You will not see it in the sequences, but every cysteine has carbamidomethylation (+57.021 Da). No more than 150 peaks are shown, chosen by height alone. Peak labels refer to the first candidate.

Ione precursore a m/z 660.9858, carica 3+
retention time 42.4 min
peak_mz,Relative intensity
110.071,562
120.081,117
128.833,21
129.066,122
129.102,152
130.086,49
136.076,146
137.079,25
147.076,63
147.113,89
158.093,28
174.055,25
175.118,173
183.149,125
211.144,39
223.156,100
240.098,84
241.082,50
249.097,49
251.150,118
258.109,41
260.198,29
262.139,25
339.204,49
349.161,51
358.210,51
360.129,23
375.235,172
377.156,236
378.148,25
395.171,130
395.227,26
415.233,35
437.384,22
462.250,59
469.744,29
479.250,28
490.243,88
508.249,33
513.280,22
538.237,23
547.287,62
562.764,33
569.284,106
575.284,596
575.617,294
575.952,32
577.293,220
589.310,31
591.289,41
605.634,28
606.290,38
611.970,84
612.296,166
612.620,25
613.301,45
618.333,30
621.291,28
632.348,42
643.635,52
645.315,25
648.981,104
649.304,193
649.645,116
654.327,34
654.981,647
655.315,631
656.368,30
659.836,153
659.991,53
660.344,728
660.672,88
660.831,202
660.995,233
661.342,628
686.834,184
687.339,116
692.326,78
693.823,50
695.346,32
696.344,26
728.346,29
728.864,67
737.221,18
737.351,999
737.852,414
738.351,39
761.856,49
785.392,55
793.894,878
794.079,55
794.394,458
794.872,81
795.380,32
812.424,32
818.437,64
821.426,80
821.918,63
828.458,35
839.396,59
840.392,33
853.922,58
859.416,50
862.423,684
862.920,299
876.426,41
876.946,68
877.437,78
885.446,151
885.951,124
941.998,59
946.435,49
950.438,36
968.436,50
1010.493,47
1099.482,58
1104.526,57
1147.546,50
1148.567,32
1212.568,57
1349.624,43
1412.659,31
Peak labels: 175.118 -> y1 | 375.235 -> y3 | 577.293 -> y5 | 692.326 -> y6 | 839.396 -> y7 | 968.436 -> y8 | 562.764 -> y9++ | 686.834 -> y11++ | 737.351 -> y12++ | 793.894 -> y13++ | 862.423 -> y14++ | 575.284 -> y14+++ | 258.109 -> b2 | 395.171 -> b3 | 508.249 -> b4 | 645.315 -> b10++ | 158.093 -> y1-NH3 | 358.210 -> y3-NH3 | 950.438 -> y8-H2O | 728.346 -> y12-H2O++ | 785.392 -> y13-NH3++ | 853.922 -> y14-NH3++ | 240.098 -> b2-H2O | 241.082 -> b2-NH3 | 377.156 -> b3-H2O | 378.148 -> b3-NH3 | 490.243 -> b4-H2O | 591.289 -> b5-H2O | 693.823 -> b11-H2O++ | 654.981 -> precursor-H2O+++ | 223.156 -> internal HL-CO | 251.150 -> internal HL | 110.071 -> immonium H | 120.081 -> immonium F | 575.617 -> y14+++ M+1 | 575.952 -> y14+++ M+2 | 655.315 -> precursor-H2O+++ M+1 | 687.339 -> y11++ M+1 | 737.852 -> y12++ M+1 | 738.351 -> y12++ M+2 | 794.394 -> y13++ M+1 | 840.392 -> y7 M+1 | 862.920 -> y14++ M+1
Proposed peptide: EQHLTFTREFDSDSLR - almost certain
Mass error: +0.9 ppm
Matched intensity: 59%

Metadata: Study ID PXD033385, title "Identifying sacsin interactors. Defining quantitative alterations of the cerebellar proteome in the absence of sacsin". The study covers Homo sapiens and Mus musculus. Conditions of this sample: strain: C57BL/6; material: cerebellum; genotype: wild type; extract: whole tissue lysate (8 M urea); method: Orbitrap Exploris 480. The protease used was trypsin. The spectra were recorded with HCD fragmentation.